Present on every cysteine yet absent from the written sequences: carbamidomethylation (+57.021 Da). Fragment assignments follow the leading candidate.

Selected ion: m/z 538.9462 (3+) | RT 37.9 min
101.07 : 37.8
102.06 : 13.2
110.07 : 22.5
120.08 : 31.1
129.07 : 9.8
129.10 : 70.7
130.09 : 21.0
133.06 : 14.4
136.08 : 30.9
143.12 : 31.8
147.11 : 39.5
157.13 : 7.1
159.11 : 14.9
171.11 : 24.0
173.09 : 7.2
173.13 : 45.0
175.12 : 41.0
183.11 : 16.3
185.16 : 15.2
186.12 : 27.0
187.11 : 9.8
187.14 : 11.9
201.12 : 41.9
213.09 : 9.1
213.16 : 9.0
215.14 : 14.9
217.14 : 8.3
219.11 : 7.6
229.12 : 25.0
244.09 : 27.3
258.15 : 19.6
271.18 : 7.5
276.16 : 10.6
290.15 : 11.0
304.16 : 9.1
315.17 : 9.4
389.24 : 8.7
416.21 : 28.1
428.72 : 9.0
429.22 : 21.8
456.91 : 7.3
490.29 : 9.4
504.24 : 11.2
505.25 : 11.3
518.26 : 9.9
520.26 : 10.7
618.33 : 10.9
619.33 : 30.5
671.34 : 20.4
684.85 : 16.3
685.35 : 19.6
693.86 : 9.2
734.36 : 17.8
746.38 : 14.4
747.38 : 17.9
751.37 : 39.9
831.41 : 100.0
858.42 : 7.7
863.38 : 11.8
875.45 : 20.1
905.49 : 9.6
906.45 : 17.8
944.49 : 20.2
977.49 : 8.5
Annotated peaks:
101.07	immonium Q
102.06	immonium E
129.10	y1-18
130.09	y1-17
147.11	y1
201.12	a2
229.12	b2
258.15	y2-18
276.16	y2
315.17	EGK internal
389.24	y3
416.21	y7^2
490.29	y4
619.33	y5
671.34	b6
684.85	y12-18^2
685.35	y12-17^2
693.86	y12^2
734.36	y6
751.37	y13^2
831.41	y7
944.49	y8
Match: IDQEGKIPDETLEK
Certainty: 99%
PTMs: none; Formula: C69H115N17O27; Monoisotopic mass: 1613.8148 Da; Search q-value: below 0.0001; Protein match: Complex I assembly factor ACAD9, mitochondrial (ACAD9, Q9H845); Residues: 87-100; Species: Homo sapiens; Precursor neutral mass: 1613.817 Da; Stretches of unproven order: Q3-K6

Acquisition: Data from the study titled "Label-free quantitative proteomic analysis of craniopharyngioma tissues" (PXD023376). Derived from Homo sapiens. Experimental condition: material: tumor tissue; clinical group: adamantinomatous craniopharyngioma. The enzyme used for digestion was trypsin. The fragmentation method was HCD, and the measurements were made on Q Exactive Plus.